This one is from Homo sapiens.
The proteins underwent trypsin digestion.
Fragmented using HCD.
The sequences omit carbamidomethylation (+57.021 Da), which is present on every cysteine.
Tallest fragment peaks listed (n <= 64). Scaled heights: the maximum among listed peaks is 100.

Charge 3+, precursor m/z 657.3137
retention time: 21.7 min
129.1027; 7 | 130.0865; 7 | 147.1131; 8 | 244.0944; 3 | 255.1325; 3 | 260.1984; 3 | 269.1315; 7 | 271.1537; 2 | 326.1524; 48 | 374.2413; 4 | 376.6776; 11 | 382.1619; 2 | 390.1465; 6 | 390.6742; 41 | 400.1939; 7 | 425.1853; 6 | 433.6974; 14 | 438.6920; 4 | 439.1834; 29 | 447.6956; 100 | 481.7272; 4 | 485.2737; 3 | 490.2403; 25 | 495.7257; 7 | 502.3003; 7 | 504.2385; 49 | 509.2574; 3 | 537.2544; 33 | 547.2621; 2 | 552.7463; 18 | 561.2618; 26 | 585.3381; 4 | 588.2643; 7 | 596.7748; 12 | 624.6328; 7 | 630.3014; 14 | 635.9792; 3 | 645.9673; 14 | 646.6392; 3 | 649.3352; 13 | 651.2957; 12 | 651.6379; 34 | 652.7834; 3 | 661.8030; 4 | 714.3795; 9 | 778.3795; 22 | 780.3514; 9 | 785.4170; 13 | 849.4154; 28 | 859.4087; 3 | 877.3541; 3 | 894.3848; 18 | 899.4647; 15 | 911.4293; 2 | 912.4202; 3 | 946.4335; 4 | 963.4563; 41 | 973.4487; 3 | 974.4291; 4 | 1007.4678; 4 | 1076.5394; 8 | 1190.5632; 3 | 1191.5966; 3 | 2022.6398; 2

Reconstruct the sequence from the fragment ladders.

In neutral form, the 3+ precursor at m/z 657.3137 has a mass of 1968.919 Da.

Stepping through the y ions from the C-terminus, beginning from water plus a proton (19.018):
y1 147.1131: +128.0953 = K
y2 260.1984: +113.0853 = L/I
y3 374.2413: +114.0429 = N
y4 502.3003: +128.0590 = Q
y5 649.3352: +147.0349 = M(+15.99)
y6 778.3795: +129.0443 = E
y7 849.4154: +71.0359 = A
y8 963.4563: +114.0409 = N
y9 1076.5394: +113.0831 = L/I
From the last y ion to the whole peptide (MH+): 893.39 = a gap, not read here

b ions: N-terminus first, starting mass one proton (1.007):
b2 271.1537: +270.1464 = possibly N + R
b3 400.1939: +129.0402 = E
b4 537.2544: +137.0605 = H
b5 651.2957: +114.0413 = N
b7 894.3848: +243.0891 = possibly D + Q, or E + N, or G + W
b8 1007.4678: +113.0830 = L/I

That gives [gap 270.1464]EHN[gap 243.0891]LNAEM[+15.9949]QNLK; these steps do not settle the rest. Leu and Ile weigh the same, so both are written L.

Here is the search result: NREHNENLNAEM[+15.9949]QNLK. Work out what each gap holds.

The gap of 270.1464 is NR, calculated 270.144.
The gap of 243.0891 is EN, calculated 243.086.
The peptide's calculated mass is 1968.907 Da.

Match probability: 0.99
Peak assignments:
y1-18 129.1027
y1-17 130.0865
y1 147.1131
int(NE) 244.0944
y2 260.1984
b4(2+) 269.1315
b2 271.1537
b5(2+) 326.1524
y3 374.2413
b6-17(2+) 382.1619
int(M[+15.9949]QN) 390.1465
b6(2+) 390.6742
b3 400.1939
b7-18(2+) 438.6920
b7-17(2+) 439.1834
b7(2+) 447.6956
y4-17 485.2737
b8-17(2+) 495.7257
y4 502.3003
b8(2+) 504.2385
a4 509.2574
b4 537.2544
b9-17(2+) 552.7463
b9(2+) 561.2618
y5-64 585.3381
b10-17(2+) 588.2643
b10(2+) 596.7748
precursor-64(3+) 635.9792
y5 649.3352
b5 651.2957
precursor-17(3+) 651.6379
b11-17(2+) 652.7834
y6-64 714.3795
y6 778.3795
y7-64 785.4170
y7 849.4154
b7-17 877.3541
b7 894.3848
y8-64 899.4647
y8-17 946.4335
y8 963.4563
b8 1007.4678
y9 1076.5394